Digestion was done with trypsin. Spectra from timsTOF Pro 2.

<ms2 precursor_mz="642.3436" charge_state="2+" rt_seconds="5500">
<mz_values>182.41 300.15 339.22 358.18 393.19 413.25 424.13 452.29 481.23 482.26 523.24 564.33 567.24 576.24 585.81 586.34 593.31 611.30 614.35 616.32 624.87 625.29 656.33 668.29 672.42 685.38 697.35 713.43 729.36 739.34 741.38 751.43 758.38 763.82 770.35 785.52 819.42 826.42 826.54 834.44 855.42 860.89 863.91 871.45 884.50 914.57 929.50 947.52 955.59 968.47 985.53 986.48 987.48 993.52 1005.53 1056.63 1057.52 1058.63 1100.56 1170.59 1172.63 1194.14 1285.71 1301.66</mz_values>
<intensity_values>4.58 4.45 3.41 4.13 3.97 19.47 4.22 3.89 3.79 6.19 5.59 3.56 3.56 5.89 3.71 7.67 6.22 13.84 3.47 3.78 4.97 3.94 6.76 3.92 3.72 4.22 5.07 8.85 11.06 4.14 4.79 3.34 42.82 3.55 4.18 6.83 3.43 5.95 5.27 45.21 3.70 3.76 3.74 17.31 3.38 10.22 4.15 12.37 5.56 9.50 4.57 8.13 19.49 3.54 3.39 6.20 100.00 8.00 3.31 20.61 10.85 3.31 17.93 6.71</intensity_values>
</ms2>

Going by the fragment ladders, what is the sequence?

The precursor, m/z 642.3436 with charge state 2+, has neutral mass 1282.673 Da.

The y ions, taken from the C-terminus, build up from water plus a proton (19.018):
y(n) 482.26: +463.24 = an unresolved gap
y(n) 611.30: +129.04 = E
y(n) 758.38: +147.08 = F
y(n) 871.45: +113.07 = L/I
y(n) 986.48: +115.03 = D
y(n) 1057.52: +71.04 = A
y(n) 1170.59: +113.07 = L/I
Subtracting the last y ion from MH+: 113.09 = L/I

These singly charged ions give only part of the sequence: LLADLFE(463.24 Da). L is written for L/I.

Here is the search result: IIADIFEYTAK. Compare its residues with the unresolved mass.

Gap 463.24 -> YTAK (463.243)
Calculated mass 1282.681 Da; observed 1282.673 Da.

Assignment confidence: near certain
What each peak is: y4 = 482.26; y5 = 611.30; y6 = 758.38; y7 = 871.45; y8 = 986.48; y9 = 1057.52; y10 = 1170.59; y10++ = 585.81; y8-H2O = 968.47